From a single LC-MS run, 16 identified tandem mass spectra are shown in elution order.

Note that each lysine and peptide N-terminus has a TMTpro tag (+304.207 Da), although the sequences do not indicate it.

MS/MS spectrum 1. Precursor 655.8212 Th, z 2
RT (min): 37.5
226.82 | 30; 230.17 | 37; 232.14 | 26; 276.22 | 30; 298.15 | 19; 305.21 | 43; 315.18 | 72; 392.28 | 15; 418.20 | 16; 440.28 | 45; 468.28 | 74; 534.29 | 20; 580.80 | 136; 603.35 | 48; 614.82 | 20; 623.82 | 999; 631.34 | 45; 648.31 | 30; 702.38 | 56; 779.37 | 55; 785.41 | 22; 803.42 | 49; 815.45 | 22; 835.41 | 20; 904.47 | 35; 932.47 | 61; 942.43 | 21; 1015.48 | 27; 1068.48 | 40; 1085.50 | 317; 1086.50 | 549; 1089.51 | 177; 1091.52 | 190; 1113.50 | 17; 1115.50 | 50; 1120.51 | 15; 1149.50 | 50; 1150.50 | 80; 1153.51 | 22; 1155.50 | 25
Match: YYATEM[Oxidation]GR (90%)
Peaks accounted for: 623.82 = prec-CH4SO(2+), 468.28 = b1, 315.18 = y3-CH4SO, 932.47 = b5, 702.38 = b3, 779.37 = y7-CH4SO, 803.42 = b4, 603.35 = a2, 631.34 = b2, 440.28 = a1, 305.21 = tag ion, 904.47 = a5, 232.14 = y2, 785.41 = b4-H2O

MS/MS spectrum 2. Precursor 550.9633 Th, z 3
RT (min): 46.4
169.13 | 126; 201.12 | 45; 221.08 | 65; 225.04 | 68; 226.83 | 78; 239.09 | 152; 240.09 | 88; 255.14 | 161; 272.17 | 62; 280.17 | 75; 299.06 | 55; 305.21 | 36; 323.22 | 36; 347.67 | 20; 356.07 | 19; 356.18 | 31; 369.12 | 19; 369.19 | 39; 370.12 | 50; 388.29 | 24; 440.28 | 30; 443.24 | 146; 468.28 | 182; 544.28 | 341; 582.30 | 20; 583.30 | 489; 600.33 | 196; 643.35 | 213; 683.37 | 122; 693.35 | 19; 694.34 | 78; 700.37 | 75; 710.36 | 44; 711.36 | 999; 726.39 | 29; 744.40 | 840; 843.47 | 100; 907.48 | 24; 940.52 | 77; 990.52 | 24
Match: YDQPVTVTGNPR (99%)
Peaks accounted for: 711.36 = b3, 744.40 = y7, 583.30 = b2, 544.28 = y5, 643.35 = y6, 468.28 = b1, 255.14 = y2-NH3, 443.24 = y4, 683.37 = a3, 843.47 = y8, 694.34 = b3-NH3, 940.52 = y9, 272.17 = y2, 201.12 = int(VT), 369.19 = y3-NH3, 305.21 = tag ion, 440.28 = a1, 726.39 = y7-H2O, 990.52 = b6-H2O, 907.48 = b5, 693.35 = b3-H2O

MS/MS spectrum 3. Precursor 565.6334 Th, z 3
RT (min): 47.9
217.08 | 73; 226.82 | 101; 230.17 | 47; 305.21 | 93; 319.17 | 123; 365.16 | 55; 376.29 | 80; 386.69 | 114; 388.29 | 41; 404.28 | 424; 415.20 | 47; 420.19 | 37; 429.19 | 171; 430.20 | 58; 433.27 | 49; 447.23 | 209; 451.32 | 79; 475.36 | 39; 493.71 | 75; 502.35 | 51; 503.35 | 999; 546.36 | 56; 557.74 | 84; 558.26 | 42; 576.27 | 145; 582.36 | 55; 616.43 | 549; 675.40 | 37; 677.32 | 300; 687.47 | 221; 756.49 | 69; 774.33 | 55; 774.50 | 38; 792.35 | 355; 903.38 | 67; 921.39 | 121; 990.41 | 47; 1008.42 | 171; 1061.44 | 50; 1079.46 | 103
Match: VVIASEDTEQGSR (99%)
Peaks accounted for: 503.35 = b2, 616.43 = b3, 404.28 = b1, 792.35 = y7, 677.32 = y6, 687.47 = b4, 447.23 = y4, 1008.42 = y9, 576.27 = y5, 319.17 = y3, 921.39 = y8, 1079.46 = y10, 305.21 = tag ion, 376.29 = a1, 217.08 = int(SE), 756.49 = b5-H2O, 903.38 = y8-H2O, 430.20 = y4-NH3, 774.33 = y7-H2O, 1061.44 = y10-H2O, 990.41 = y9-H2O, 558.26 = y5-H2O, 475.36 = a2, 774.50 = b5

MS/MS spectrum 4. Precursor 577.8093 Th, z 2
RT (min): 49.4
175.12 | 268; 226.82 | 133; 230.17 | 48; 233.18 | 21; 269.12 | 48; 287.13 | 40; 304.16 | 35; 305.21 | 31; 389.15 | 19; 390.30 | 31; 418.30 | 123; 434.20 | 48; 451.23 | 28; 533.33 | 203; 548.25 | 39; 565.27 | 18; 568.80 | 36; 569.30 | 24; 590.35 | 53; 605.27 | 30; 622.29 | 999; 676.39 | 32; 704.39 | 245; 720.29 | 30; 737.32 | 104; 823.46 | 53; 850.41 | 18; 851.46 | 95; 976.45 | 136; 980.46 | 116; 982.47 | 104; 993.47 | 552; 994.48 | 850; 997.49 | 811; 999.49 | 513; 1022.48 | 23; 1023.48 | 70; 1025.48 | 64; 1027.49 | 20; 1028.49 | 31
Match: LDGNFER (99%)
Peaks accounted for: 622.29 = y5, 175.12 = y1, 704.39 = b4, 533.33 = b2, 418.30 = b1, 737.32 = y6, 851.46 = b5, 823.46 = a5, 590.35 = b3, 434.20 = y3-NH3, 287.13 = y2-NH3, 548.25 = y4-NH3, 568.80 = prec-H2O(2+), 304.16 = y2, 676.39 = a4, 390.30 = a1, 305.21 = tag ion, 605.27 = y5-NH3, 720.29 = y6-NH3, 451.23 = y3, 569.30 = prec-NH3(2+), 565.27 = y4

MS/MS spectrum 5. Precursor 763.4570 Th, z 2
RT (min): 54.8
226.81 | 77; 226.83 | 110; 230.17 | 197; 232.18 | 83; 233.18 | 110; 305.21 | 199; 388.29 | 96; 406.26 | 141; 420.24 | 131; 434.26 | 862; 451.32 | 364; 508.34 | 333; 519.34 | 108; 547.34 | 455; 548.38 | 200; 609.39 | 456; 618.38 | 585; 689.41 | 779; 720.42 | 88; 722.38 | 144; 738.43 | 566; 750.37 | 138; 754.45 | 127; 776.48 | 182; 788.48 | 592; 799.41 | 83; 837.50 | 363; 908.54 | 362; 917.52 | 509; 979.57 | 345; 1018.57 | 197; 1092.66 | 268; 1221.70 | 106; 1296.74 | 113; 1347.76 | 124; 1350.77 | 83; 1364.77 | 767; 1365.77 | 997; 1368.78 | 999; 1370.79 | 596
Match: EIAAVETGK (99%)
Peaks accounted for: 434.26 = b1, 689.41 = b4, 788.48 = b5, 618.38 = b3, 738.43 = y4, 917.52 = b6, 609.39 = y3, 547.34 = b2, 451.32 = y1, 837.50 = y5, 908.54 = y6, 979.57 = y7, 508.34 = y2, 1092.66 = y8, 305.21 = tag ion, 1018.57 = b7, 406.26 = a1, 754.45 = prec-H2O(2+), 519.34 = a2, 720.42 = y4-H2O

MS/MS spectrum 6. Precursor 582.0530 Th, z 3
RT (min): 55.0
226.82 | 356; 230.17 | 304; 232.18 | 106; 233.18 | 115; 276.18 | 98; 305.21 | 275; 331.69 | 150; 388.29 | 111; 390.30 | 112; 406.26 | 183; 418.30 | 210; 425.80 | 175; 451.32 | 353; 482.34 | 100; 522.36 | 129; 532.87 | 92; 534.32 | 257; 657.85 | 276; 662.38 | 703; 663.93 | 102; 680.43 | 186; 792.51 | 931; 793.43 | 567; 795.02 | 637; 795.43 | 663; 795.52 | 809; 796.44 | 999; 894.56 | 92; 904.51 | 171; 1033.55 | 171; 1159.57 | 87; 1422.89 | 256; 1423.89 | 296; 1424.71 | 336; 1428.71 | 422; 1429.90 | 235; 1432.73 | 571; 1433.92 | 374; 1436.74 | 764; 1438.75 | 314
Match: IKITGTAK (90%)
Peaks accounted for: 451.32 = y1, 305.21 = tag ion, 418.30 = b1, 680.43 = y4, 425.80 = b2(2+), 522.36 = y2, 390.30 = a1, 663.93 = y7(2+), 482.34 = b3(2+), 894.56 = y6, 532.87 = b4(2+)

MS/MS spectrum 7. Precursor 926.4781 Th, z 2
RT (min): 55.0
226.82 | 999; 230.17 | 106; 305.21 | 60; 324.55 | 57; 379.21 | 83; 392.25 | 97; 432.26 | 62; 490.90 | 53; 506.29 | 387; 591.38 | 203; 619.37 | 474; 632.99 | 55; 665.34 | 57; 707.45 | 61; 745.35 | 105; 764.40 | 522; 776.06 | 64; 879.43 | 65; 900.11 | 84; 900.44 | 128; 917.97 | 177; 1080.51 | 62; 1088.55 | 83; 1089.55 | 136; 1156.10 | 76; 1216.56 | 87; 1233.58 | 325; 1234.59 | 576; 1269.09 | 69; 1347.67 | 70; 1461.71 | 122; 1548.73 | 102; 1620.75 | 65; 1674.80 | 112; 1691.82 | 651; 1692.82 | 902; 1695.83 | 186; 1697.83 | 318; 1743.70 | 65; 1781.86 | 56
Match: SNLPGAEDQGTVGFR (90%)
Peaks accounted for: 764.40 = y7, 619.37 = b3, 506.29 = b2, 1233.58 = y12, 591.38 = a3, 917.97 = prec-NH3(2+), 392.25 = b1, 1216.56 = y12-NH3, 379.21 = y3, 1088.55 = b8, 879.43 = y8, 305.21 = tag ion

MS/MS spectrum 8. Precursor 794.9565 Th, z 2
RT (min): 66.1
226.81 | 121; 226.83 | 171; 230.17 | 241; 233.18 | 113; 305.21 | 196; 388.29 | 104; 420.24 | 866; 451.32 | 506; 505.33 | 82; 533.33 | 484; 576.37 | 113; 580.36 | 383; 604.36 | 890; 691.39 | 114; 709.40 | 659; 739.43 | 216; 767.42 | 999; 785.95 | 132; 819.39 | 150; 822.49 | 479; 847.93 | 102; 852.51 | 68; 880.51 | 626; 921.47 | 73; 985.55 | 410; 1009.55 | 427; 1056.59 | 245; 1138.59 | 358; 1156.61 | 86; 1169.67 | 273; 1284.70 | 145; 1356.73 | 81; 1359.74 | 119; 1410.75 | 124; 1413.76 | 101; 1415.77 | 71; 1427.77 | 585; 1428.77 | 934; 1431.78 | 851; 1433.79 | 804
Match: DLAYIEEK (99%)
Peaks accounted for: 767.42 = b4, 604.36 = b3, 420.24 = b1, 709.40 = y3, 880.51 = b5, 451.32 = y1, 533.33 = b2, 822.49 = y4, 1009.55 = b6, 985.55 = y5, 580.36 = y2, 1138.59 = b7, 1169.67 = y7, 1056.59 = y6, 739.43 = a4, 305.21 = tag ion, 785.95 = prec-H2O(2+), 691.39 = y3-H2O, 576.37 = a3, 505.33 = a2, 852.51 = a5

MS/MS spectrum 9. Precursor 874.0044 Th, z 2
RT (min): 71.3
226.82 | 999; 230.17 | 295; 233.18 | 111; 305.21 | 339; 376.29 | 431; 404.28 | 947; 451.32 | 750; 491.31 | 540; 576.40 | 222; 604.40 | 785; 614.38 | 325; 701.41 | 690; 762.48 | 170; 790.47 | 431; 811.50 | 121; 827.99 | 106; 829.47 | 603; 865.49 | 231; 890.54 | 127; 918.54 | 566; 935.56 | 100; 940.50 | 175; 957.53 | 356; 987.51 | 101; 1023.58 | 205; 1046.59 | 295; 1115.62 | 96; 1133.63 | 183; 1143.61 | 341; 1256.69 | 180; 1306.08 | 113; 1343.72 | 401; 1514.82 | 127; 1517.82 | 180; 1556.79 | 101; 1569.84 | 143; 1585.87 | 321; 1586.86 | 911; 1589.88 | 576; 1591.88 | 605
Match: VSLWQQSYK (99%)
Peaks accounted for: 404.28 = b1, 604.40 = b3, 451.32 = y1, 701.41 = y3, 829.47 = y4, 918.54 = b5, 491.31 = b2, 376.29 = a1, 790.47 = b4, 1343.72 = y8, 957.53 = y5, 1143.61 = y6, 305.21 = tag ion, 614.38 = y2, 1046.59 = b6, 865.49 = prec-NH3(2+), 576.40 = a3, 1133.63 = b7, 1256.69 = y7, 940.50 = y5-NH3, 762.48 = a4, 890.54 = a5, 1115.62 = b7-H2O

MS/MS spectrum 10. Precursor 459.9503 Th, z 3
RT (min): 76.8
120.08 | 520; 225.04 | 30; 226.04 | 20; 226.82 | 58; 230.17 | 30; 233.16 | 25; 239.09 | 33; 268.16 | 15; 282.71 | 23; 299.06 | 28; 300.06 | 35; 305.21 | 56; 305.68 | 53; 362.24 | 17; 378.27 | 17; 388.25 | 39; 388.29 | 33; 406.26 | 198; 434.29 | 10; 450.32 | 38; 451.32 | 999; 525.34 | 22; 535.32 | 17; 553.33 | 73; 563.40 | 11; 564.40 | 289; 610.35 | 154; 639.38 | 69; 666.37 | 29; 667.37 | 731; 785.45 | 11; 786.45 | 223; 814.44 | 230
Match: TFGGFLK (99%)
Peaks accounted for: 451.32 = y1, 667.37 = b4, 120.08 = immonium F, 564.40 = y2, 814.44 = b5, 786.45 = a5, 406.26 = b1, 610.35 = b3, 553.33 = b2, 639.38 = a4, 305.21 = tag ion, 282.71 = y2(2+), 525.34 = a2, 378.27 = a1, 535.32 = b2-H2O, 434.29 = y1-NH3

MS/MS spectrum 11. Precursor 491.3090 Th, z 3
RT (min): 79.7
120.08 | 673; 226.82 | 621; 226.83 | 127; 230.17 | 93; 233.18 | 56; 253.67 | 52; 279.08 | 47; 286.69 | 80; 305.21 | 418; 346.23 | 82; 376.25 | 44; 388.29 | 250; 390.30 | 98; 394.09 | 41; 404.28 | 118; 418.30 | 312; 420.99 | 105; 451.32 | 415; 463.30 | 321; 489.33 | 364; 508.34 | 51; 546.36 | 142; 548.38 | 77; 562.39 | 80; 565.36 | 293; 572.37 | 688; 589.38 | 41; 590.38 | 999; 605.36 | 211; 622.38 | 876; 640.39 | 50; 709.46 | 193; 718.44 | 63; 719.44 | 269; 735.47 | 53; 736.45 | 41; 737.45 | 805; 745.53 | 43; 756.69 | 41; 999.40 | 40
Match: LATFLGNK (99%)
Peaks accounted for: 590.38 = b3, 622.38 = y3, 737.45 = b4, 572.37 = b3-H2O, 120.08 = immonium F, 305.21 = tag ion, 451.32 = y1, 489.33 = b2, 418.30 = b1, 565.36 = y2, 719.44 = b4-H2O, 605.36 = y3-NH3, 709.46 = a4, 390.30 = a1, 562.39 = a3, 718.44 = y4-NH3, 735.47 = y4, 736.45 = prec(2+)

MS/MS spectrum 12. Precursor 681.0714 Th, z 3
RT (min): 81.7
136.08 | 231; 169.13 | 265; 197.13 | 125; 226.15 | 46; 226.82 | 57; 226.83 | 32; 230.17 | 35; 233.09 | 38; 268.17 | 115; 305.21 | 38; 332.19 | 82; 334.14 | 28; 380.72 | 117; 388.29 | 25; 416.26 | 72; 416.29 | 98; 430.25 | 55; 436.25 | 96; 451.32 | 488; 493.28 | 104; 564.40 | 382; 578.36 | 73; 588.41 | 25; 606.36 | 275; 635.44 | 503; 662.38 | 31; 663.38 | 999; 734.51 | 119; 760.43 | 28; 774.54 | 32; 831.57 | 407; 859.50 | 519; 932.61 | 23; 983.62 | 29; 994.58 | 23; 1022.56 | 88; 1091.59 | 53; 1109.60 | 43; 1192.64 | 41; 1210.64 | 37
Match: MGLGPVYSTPVALK (99%)
Peaks accounted for: 663.38 = b4, 859.50 = b6, 635.44 = y3, 451.32 = y1, 564.40 = y2, 606.36 = b3, 169.13 = int(PV-CO), 136.08 = immonium Y, 197.13 = int(PV), 734.51 = y4, 268.17 = int(LGP), 493.28 = b2, 416.29 = y5(2+), 436.25 = b1, 1022.56 = b7, 578.36 = a3, 1091.59 = b8-H2O, 1109.60 = b8, 1192.64 = b9-H2O, 305.21 = tag ion, 1210.64 = b9, 760.43 = b5, 932.61 = y6, 994.58 = a7

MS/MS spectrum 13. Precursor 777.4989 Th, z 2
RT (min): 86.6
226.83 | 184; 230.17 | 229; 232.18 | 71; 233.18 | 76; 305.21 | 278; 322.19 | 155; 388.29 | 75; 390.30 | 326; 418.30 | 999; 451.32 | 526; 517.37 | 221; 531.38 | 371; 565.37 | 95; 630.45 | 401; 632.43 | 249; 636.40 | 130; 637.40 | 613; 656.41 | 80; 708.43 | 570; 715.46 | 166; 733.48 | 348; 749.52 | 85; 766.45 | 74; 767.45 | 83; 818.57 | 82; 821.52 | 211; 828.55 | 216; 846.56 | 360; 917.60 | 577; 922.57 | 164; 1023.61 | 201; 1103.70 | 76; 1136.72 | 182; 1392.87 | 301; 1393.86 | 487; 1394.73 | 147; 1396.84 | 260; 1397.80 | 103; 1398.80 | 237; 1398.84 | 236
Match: LLTTIAWK (99%)
Peaks accounted for: 418.30 = b1, 637.40 = y2, 917.60 = b6, 708.43 = y3, 451.32 = y1, 531.38 = b2, 846.56 = b5, 733.48 = b4, 390.30 = a1, 305.21 = tag ion, 632.43 = b3, 828.55 = b5-H2O, 821.52 = y4, 1023.61 = y6, 715.46 = b4-H2O, 922.57 = y5, 818.57 = a5

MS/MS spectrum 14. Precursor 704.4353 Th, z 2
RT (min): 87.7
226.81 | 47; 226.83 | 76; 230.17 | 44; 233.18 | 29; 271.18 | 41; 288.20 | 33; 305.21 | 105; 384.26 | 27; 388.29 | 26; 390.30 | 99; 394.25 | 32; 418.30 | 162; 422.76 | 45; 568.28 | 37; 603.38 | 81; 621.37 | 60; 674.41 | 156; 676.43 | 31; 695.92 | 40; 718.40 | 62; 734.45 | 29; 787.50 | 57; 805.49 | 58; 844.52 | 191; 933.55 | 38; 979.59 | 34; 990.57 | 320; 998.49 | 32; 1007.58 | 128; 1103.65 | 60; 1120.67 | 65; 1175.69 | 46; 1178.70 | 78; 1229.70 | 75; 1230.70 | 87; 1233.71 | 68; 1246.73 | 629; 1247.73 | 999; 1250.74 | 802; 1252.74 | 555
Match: IGQAIGYLLR (99%)
Peaks accounted for: 990.57 = y9, 844.52 = b6, 418.30 = b1, 674.41 = b4, 1007.58 = b7, 305.21 = tag ion, 390.30 = a1, 603.38 = b3, 1120.67 = b8, 621.37 = y5, 805.49 = y7, 787.50 = b5, 271.18 = y2-NH3, 695.92 = prec-NH3(2+), 933.55 = y8, 979.59 = a7, 288.20 = y2, 734.45 = y6, 384.26 = y3-NH3

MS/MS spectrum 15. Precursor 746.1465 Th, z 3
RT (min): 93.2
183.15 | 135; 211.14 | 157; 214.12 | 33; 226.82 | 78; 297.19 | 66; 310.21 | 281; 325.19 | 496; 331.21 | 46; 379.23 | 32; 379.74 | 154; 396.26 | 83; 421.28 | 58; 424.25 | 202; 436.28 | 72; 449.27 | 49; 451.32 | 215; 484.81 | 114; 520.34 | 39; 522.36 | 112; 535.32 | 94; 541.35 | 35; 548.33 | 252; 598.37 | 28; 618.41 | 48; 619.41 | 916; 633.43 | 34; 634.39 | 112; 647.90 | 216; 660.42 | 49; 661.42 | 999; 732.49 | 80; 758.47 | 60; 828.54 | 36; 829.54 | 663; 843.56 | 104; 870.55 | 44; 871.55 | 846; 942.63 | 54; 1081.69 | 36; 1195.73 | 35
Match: GSVIPLPLNVIPLPAK (99%)
Peaks accounted for: 661.42 = b4, 619.41 = y3, 871.55 = b6, 829.54 = y5, 325.19 = int(PLN), 310.21 = y3(2+), 548.33 = b3, 451.32 = y1, 424.25 = int(PLNV), 211.14 = int(IP), 183.15 = int(IP-CO), 634.39 = int(PLPLNV), 522.36 = y2, 843.56 = a6, 535.32 = int(PLPLN), 732.49 = y4, 758.47 = b5, 421.28 = int(IPLP), 942.63 = y6, 449.27 = b2, 520.34 = a3, 1081.69 = b8, 1195.73 = b9, 633.43 = a4, 214.12 = int(NV), 379.23 = int(PLPA)

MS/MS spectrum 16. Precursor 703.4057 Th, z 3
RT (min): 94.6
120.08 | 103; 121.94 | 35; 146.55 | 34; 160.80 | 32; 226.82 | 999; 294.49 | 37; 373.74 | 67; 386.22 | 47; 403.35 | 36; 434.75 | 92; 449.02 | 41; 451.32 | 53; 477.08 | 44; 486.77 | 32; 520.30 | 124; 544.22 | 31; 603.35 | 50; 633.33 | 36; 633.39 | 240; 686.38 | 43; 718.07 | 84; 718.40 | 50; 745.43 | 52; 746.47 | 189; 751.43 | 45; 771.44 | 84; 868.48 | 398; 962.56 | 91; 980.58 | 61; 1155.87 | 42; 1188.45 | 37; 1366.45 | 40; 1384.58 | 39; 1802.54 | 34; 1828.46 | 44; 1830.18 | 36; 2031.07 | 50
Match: NTLLFSFLPPASVLER (90%)
Peaks accounted for: 868.48 = y8, 633.39 = b3, 746.47 = b4, 520.30 = b2, 120.08 = immonium F, 434.75 = y8(2+), 962.56 = b6-H2O, 771.44 = y7, 980.58 = b6, 603.35 = y5, 386.22 = y7(2+)

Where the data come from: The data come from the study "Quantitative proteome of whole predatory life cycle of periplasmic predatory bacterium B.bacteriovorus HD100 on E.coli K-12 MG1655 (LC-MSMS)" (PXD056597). Sampled organism(s): Bdellovibrio bacteriovorus HD100. The sample: strain: HD100 and K-12 MG1655; material: cell pellet; genotype: wild type; medium: Ca/HEPES buffer. Proteins were subjected to digestion with trypsin. These spectra were measured on Orbitrap Fusion Lumos.